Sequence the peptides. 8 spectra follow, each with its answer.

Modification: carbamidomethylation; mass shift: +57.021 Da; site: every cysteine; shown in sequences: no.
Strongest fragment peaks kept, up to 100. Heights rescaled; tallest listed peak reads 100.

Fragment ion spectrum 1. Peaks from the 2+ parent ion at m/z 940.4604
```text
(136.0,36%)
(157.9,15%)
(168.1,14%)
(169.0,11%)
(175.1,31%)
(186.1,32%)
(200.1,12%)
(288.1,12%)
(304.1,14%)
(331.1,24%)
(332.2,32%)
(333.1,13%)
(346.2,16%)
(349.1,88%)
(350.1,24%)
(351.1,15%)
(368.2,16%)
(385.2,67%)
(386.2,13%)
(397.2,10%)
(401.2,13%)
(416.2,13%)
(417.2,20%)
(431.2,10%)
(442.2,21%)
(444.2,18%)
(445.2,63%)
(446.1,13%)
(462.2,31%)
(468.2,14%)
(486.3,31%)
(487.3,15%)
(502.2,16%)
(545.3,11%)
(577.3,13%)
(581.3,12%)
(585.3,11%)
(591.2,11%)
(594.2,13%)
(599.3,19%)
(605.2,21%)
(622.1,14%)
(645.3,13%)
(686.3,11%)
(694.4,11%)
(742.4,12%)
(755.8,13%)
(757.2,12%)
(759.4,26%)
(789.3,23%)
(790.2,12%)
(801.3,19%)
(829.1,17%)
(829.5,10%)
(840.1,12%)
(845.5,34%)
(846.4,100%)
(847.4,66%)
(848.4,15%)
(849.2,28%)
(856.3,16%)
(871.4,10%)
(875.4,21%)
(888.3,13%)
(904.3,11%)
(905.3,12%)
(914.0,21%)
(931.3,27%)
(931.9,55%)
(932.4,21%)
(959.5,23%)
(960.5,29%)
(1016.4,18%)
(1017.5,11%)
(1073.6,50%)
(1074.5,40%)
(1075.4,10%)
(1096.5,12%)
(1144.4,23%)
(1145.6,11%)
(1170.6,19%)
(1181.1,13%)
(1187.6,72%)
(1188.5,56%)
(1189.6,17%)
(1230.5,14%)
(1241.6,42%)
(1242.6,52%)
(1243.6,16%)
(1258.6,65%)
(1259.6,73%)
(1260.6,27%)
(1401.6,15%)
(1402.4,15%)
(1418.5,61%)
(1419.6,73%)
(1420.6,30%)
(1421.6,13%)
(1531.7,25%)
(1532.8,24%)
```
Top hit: QGYLCANNISCITPIR - 99%
Annotated peaks:
immonium Y 136.0
b2-18 168.1
y1 175.1
b2 186.1
y2 288.1
b3-18 331.1
b3-17 332.2
b3 349.1
b3+i 350.1
y3-17 368.2
y3 385.2
y3+i 386.2
b4-18 444.2
b4-17 445.2
b4-17+i 446.1
b4 462.2
y4-18 468.2
y4 486.3
y5-18 581.3
a5 or y10(2+) 594.2
y5 599.3
b5-17 605.2
b5 622.1
y6-17 742.4
y6 759.4
b7-18 789.3
y7 846.4
y7+i 847.4
b8-17 904.3
parent-18(2+) 931.9
y8 959.5
b9-18 1016.4
b9-18+i 1017.5
y9 1073.6
y9+i 1074.5
y10-17 1170.6
y10 1187.6
y10+i 1188.5
y11-17 1241.6
y11 1258.6
y12-17 1401.6
y12-17+i 1402.4
y12 1418.5
y13 1531.7
y13+i 1532.8

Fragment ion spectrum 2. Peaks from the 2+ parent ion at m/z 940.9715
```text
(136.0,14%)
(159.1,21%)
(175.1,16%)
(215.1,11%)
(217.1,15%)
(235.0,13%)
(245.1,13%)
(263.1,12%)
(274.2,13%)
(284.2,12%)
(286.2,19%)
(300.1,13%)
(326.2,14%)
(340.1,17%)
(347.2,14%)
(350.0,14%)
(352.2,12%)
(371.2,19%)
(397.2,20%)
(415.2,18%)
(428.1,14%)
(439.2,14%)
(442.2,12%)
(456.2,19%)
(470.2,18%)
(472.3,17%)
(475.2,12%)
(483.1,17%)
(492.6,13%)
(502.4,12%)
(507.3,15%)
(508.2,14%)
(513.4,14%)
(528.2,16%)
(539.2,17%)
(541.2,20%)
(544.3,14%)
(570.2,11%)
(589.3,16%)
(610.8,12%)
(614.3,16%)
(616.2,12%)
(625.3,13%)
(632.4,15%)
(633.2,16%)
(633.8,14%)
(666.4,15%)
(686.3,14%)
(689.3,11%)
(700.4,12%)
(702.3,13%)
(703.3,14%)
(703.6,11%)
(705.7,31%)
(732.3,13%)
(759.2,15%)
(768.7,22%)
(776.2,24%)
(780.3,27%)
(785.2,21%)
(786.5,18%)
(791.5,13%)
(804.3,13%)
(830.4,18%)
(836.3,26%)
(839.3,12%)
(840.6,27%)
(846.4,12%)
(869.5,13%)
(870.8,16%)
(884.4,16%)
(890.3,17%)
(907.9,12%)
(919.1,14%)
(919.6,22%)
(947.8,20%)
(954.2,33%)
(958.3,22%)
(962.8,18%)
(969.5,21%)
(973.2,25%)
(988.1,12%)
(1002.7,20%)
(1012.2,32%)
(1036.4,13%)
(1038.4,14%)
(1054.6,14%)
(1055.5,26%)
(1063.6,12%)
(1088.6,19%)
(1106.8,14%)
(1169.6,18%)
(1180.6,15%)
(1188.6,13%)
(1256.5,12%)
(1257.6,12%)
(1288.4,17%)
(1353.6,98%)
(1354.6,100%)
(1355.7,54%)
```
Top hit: EDLGIPSDAVVYFTAQR - 99%
Annotated peaks:
immonium Y 136.0
y1 175.1
a2 217.1
b2 245.1
b3-18 340.1
b4-18 397.2
b4 415.2
y4 475.2
b5 528.2
b6 625.3
y6 785.2
y7 884.4
y9 1054.6
y10 1169.6
y11 1256.5
y12 1353.6
y12+i 1354.6

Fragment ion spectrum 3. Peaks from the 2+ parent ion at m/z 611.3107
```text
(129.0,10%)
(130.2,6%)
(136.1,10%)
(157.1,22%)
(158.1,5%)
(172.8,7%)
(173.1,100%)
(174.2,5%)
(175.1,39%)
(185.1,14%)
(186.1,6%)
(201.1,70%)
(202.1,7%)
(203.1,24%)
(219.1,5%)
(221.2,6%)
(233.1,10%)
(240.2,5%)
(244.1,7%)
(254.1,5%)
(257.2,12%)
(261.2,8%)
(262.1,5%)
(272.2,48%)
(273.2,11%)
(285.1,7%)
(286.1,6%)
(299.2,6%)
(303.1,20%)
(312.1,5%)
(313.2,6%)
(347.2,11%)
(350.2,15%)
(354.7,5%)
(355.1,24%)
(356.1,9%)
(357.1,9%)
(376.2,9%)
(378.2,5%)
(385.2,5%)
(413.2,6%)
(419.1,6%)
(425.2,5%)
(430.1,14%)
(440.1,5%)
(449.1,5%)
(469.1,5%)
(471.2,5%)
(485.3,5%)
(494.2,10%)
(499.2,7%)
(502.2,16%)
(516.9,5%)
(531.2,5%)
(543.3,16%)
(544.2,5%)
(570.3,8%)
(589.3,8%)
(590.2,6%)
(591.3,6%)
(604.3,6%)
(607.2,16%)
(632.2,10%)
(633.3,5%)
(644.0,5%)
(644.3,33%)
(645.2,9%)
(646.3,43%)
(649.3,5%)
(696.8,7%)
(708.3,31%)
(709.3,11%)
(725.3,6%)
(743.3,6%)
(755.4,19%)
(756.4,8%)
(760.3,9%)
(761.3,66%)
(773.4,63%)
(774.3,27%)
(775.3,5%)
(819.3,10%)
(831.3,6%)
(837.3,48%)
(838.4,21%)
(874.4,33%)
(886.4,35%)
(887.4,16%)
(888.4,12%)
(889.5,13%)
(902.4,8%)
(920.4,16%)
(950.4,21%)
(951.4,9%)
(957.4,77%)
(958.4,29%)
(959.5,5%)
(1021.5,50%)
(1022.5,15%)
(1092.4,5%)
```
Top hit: SIALETLM(+15.99)GDR - 99%
Annotated peaks:
y1-18 157.1
a2 173.1
y1 175.1
b2 201.1
a3 244.1
b3-18 254.1
b3 272.2
y3 347.2
y6(2+) 354.7
b4 385.2
y7(2+) 419.1
y4 494.2
y5-18 589.3
y5 607.2
y6 708.3
y6+i 709.3
y7-18 819.3
y7 837.3
y7+i 838.4
y8 950.4
y8+i 951.4
y9 1021.5
y9+i 1022.5

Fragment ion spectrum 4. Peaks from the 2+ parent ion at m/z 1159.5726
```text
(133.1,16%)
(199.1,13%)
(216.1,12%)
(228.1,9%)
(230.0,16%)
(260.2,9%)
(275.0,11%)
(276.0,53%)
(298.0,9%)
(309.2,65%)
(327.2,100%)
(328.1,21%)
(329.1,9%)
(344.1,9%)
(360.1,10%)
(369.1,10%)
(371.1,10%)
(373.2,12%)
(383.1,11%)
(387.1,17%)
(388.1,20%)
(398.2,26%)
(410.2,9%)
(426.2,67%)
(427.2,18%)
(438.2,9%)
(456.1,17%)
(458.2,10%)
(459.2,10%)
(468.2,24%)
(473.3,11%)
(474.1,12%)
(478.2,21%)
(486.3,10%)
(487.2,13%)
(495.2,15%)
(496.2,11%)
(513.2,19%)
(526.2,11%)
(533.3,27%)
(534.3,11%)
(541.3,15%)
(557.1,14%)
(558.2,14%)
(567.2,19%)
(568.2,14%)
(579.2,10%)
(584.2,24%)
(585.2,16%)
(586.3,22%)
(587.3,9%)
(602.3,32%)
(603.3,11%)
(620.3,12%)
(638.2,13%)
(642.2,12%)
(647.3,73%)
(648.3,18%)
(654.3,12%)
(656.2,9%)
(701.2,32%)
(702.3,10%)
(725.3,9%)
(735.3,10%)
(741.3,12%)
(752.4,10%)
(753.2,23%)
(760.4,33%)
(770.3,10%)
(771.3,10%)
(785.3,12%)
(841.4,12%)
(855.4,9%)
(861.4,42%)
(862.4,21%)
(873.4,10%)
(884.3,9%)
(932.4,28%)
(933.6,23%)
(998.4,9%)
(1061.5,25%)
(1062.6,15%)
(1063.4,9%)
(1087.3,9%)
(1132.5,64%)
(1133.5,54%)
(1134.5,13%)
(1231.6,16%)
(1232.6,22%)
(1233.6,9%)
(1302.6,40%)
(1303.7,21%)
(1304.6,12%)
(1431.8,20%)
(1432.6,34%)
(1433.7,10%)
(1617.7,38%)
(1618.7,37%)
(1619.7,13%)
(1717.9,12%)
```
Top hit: DCPTQVSVEAVAEATINCLLK - 99%
Annotated peaks:
y2 260.2
b2 276.0
y3 or b3 373.2
b4-18 456.1
b4 474.1
y4 533.3
y4+i 534.3
b5-18 584.2
b5 602.3
b5+i 603.3
y5 647.3
y5+i 648.3
b6 701.2
b6+i 702.3
y6 760.4
b7-18 770.3
b7-17 771.3
y7 861.4
y7+i 862.4
y8 932.4
b9-18 998.4
y9 1061.5
y9+i 1062.6
b10 1087.3
y10 1132.5
y10+i 1133.5
y11 1231.6
y12 1302.6
y12+i 1303.7
y13 1431.8
y15 1617.7
y15+i 1618.7

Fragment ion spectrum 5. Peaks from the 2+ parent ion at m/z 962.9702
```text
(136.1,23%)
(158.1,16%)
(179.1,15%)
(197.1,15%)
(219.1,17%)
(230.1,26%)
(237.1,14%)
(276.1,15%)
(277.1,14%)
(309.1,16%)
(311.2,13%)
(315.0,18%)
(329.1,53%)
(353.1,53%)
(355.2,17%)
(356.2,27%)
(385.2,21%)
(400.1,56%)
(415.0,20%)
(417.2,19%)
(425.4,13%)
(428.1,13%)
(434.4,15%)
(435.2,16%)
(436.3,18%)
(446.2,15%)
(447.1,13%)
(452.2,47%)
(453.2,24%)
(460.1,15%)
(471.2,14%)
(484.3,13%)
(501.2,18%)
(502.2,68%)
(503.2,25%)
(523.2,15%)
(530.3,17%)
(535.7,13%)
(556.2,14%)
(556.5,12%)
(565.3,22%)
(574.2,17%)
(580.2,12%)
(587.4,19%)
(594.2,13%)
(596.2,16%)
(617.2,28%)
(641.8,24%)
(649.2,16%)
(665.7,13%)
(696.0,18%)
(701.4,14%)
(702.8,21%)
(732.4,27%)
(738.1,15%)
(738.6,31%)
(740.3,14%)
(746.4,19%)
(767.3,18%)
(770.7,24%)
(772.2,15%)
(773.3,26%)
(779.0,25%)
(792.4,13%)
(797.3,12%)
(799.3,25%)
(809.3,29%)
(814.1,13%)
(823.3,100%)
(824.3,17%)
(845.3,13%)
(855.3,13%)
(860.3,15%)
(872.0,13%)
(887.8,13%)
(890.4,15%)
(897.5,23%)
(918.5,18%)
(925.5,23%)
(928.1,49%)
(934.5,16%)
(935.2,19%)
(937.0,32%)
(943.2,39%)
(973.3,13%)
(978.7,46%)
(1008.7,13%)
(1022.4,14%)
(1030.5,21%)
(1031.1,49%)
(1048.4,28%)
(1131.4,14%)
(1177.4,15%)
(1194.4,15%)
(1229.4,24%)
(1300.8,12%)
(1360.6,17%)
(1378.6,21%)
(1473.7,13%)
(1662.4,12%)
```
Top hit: NTHVIMGEVVDIDPEEK - 90%
Annotated peaks:
y2 276.1
b3 353.1
b4-17 435.2
b4 452.2
y4 502.2
y4+i 503.2
b5 565.3
y5 617.2
y7 845.3
y15(2+) 855.3
b11-18 1177.4
y11 1229.4
y12 1360.6
y13 1473.7

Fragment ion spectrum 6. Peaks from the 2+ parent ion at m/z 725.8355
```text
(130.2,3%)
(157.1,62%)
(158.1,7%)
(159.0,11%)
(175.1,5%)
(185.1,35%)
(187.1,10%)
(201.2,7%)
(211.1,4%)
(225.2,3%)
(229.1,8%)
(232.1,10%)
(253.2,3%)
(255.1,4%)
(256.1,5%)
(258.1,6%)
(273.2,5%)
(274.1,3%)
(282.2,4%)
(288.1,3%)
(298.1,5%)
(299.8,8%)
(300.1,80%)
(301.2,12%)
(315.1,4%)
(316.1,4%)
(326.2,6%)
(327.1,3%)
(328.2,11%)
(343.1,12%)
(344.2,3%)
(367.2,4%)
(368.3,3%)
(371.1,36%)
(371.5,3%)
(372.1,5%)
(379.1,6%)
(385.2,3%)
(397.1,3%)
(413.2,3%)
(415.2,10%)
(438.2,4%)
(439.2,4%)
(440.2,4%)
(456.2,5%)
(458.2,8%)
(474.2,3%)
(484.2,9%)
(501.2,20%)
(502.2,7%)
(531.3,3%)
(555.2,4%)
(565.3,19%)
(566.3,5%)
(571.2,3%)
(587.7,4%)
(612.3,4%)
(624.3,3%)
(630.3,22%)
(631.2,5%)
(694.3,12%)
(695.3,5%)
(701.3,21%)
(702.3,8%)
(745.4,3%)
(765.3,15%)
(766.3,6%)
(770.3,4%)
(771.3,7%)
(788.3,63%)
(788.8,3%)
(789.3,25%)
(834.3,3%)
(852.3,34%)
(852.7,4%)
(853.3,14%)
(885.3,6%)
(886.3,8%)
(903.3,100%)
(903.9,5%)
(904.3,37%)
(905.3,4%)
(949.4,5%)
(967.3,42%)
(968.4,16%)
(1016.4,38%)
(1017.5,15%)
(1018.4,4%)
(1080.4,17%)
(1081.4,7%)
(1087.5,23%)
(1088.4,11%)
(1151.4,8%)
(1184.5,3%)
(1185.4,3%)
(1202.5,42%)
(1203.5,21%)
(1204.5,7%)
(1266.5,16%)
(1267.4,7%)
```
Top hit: AIDALDSAEWM(+15.99)GR - 99%
Annotated peaks:
a2 157.1
immonium W 159.0
y1 175.1
b2 185.1
y2 232.1
b3-18 282.2
b3 300.1
a4 343.1
b4 371.1
y3 379.1
a5 456.2
b5 484.2
y4 565.3
y4+i 566.3
y5 694.3
y5+i 695.3
y6 765.3
y6+i 766.3
y7-18 834.3
y7 852.3
b9 886.3
y8-18 949.4
y8 967.3
y8+i 968.4
y9 1080.4
y9+i 1081.4
y10 1151.4
y11 1266.5
y11+i 1267.4

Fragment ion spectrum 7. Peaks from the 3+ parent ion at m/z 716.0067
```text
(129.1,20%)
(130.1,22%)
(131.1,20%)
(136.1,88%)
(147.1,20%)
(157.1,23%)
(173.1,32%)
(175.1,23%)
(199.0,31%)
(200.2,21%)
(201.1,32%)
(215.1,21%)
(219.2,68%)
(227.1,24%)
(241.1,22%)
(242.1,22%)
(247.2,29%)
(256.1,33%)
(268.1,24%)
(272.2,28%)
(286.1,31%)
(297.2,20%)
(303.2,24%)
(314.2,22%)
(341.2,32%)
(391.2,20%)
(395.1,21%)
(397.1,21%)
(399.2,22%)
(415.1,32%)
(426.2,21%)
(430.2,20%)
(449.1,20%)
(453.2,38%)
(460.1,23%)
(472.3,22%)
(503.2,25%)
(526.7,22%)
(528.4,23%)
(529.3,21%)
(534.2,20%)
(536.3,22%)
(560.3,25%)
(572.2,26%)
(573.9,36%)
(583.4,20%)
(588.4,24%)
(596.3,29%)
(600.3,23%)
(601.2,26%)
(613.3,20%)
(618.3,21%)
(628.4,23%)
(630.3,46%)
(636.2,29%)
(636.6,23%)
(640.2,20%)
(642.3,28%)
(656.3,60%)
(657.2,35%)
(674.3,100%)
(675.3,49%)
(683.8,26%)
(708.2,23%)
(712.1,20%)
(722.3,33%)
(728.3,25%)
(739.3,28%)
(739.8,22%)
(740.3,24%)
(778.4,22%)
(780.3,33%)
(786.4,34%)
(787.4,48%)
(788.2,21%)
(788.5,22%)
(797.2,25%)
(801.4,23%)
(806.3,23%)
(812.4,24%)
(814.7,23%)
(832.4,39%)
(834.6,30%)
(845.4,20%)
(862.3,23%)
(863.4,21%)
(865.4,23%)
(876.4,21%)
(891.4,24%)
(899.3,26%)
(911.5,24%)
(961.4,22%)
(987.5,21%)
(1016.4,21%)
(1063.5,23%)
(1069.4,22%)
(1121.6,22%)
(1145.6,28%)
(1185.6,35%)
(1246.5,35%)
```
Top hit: EPDEFGGTYYSILPEGMIK - 99%
Annotated peaks:
y1-18 129.1
y1-17 130.1
immonium Y 136.1
y1 147.1
a2 199.0
b2 227.1
a3 314.2
y3 391.2
b4-18 453.2
y5-17 560.3
b5-18 600.3
b5 618.3
y6 674.3
y12(2+) 708.2
y7 787.4
y9 987.5
b11 1246.5

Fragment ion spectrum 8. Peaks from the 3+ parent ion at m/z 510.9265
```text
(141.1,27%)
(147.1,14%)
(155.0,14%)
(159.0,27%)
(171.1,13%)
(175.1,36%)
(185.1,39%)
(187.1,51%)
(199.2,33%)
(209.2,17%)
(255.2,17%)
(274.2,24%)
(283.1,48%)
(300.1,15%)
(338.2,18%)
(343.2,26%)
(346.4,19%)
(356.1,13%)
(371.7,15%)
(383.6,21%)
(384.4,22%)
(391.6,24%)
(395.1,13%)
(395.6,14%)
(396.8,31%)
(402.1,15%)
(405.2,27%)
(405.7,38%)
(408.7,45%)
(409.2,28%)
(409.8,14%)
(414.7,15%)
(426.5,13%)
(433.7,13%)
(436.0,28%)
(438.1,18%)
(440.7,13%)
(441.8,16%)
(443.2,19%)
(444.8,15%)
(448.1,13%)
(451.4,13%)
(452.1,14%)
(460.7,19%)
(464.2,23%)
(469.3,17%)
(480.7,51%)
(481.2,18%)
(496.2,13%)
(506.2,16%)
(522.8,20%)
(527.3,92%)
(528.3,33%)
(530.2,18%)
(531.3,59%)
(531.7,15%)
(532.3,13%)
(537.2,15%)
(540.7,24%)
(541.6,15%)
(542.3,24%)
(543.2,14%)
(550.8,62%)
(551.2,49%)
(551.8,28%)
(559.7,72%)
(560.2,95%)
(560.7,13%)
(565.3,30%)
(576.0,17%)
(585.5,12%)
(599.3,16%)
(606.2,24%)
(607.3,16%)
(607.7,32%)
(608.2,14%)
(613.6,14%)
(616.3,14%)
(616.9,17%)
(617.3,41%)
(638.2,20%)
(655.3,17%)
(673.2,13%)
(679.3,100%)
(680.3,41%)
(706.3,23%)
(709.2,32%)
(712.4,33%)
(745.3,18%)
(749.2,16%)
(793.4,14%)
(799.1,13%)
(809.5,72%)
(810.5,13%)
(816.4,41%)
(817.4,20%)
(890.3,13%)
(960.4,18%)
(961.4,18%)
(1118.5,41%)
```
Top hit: GEIIGTGSHNYQVR - 99%
Annotated peaks:
y1 175.1
b2 187.1
y2 274.2
b3 300.1
y3 402.1
y6(2+) 408.7
y8(2+) 480.7
y9(2+) 531.3
y10(2+) 560.2
y4 565.3
y11(2+) 616.3
y5 679.3
y5+i 680.3
y6 816.4
y6+i 817.4
y8 960.4
y10 1118.5

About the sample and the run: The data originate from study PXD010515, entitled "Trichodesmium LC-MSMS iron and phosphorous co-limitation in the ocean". Species sampled: Trichodesmium erythraeum IMS101. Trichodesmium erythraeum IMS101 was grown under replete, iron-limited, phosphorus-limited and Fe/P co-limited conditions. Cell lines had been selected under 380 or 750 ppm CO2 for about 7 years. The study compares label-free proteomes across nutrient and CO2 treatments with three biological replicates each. Sample conditions: strain: IMS101. For digestion, trypsin was used. Which instrument? Orbitrap Fusion. Expect fragment mass errors of up to 0.5 m/z.